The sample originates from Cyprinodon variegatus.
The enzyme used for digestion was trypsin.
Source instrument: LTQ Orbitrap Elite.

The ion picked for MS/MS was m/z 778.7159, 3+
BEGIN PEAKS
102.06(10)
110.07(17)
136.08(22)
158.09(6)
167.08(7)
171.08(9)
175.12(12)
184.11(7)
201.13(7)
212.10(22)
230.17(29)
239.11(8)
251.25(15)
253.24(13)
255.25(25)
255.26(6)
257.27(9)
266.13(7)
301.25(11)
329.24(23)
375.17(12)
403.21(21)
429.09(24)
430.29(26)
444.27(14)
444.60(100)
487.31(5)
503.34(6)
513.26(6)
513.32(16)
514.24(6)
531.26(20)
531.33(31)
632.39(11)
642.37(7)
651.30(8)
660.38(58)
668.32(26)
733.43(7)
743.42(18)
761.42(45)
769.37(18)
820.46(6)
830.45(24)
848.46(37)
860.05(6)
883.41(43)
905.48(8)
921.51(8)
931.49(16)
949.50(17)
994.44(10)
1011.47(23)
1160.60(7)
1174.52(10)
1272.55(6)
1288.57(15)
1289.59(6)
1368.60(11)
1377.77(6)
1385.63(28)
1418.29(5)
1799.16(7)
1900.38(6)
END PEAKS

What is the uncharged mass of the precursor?
2333.126 Da, obtained as 3 × (m/z − 1.00728).

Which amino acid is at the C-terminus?
Arginine (R)

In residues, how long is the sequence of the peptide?
19 residues long.

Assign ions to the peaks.
immonium E = 102.06; immonium H = 110.07; immonium Y = 136.08; y(1)-NH3 = 158.09; y(1) = 175.12; int. PN-CO = 184.11; int. PN = 212.10; intact tag = 230.17; int. TH = 239.11; int. HQ = 266.13; a(1) = 301.25; b(1) = 329.24; int. PNY = 375.17; y(4) = 403.21; b(2) = 430.29; a(3) = 503.34; b(3)-H2O = 513.32; y(5)-NH3 = 514.24; y(5) = 531.26; b(3) = 531.33; a(4) = 632.39; b(4)-H2O = 642.37; y(6)-NH3 = 651.30; b(4) = 660.38; y(6) = 668.32; a(5) = 733.43; b(5)-H2O = 743.42; b(5) = 761.42; y(7) = 769.37; a(6) = 820.46; b(6)-H2O = 830.45; b(6) = 848.46; y(8) = 883.41; a(7) = 921.51; b(7)-H2O = 931.49; b(7) = 949.50; y(9)-NH3 = 994.44; y(9) = 1011.47; b(9) = 1160.60; y(11) = 1288.57; y(12)-NH3 = 1368.60; y(12) = 1385.63

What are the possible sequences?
{"[TMT6plex]-VTTETSTPNYQNTHQGGNR": "99%"}

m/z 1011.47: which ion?
The ion y(9) accounts for m/z 1011.47: the last 9 residues (QNTHQGGNR), charge 1+.